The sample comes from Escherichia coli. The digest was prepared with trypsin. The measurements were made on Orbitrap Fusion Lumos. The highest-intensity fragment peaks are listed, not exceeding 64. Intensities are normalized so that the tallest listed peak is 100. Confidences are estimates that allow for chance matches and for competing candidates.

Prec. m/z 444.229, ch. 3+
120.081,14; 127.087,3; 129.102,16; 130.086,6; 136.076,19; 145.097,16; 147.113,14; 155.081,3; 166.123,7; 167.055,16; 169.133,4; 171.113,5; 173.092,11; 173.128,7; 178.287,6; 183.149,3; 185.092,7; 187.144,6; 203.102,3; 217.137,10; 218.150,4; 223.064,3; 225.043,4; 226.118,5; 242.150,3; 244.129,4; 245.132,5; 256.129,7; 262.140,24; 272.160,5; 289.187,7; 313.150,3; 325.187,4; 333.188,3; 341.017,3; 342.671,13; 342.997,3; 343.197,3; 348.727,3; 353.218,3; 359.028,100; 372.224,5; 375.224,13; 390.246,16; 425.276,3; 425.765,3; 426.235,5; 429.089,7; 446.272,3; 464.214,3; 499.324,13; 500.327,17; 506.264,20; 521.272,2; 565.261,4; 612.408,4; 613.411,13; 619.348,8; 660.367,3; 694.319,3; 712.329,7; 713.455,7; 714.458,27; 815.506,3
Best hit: YGKDTFLMIDK [99%]
Theoretical neutral mass: 1329.6639 Da | Matched intensity: 27% | Cleavages seen: 7 of 10 | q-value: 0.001 | Protein: Quinone-dependent D-lactate dehydrogenase (dld, P06149) | Location: 321-331 | Organism: Escherichia coli
Peak assignments: 120.081 immonium F, 129.102 y1-H2O, 130.086 y1-NH3, 136.076 immonium Y, 147.113 y1, 244.129 y2-H2O, 262.140 y2, 375.224 y3, 464.214 b4, 506.264 y4, 565.261 b5, 619.348 y5, 694.319 b6-H2O, 712.329 b6